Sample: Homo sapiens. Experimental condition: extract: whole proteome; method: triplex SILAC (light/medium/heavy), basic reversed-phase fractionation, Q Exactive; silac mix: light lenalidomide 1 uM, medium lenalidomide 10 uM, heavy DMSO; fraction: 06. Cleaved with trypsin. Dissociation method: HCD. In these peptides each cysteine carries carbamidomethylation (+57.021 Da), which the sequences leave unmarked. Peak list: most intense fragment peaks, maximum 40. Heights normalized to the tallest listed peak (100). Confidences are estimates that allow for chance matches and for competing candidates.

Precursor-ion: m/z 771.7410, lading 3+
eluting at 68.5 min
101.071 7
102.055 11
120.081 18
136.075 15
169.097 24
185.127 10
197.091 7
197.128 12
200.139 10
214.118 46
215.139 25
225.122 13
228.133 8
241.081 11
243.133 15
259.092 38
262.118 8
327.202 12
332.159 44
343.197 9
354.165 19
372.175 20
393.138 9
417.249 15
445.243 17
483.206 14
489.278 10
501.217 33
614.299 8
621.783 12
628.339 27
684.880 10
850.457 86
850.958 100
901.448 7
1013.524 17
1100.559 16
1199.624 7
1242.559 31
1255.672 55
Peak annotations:
  489.278 y4
  1255.672 y12
  628.339 y12^2
  684.880 y13^2
  850.457 y16^2
  243.133 b2
  372.175 b3
  501.217 b4
  614.299 b5
  225.122 b2-18
  354.165 b3-18
  483.206 b4-18
  102.055 a1
  215.139 a2
  169.097 int. PA
  185.127 int. AL
  200.139 int. VQ-28
  228.133 int. VQ
  241.081 int. EE-18
  259.092 int. EE
  332.159 int. PAY
  445.243 int. IPAY
  101.071 imm. Q
  136.075 imm. Y
  850.958 y16^2 13C
Peptide candidates: {"EIEEIPAYLPNGAALKDSVQR": "90%"}
Modifications: none
Molecular formula: C102H165N27O34
Calculated monoisotopic mass: 2312.2012 Da
Share of listed intensity explained: 74%
Backbone bonds with an ion: 7 of 20
Precursor neutral mass: 2312.201 Da
Residues whose order the peaks leave open: E1-I2, P6-Y8, P10-D17, S18-R21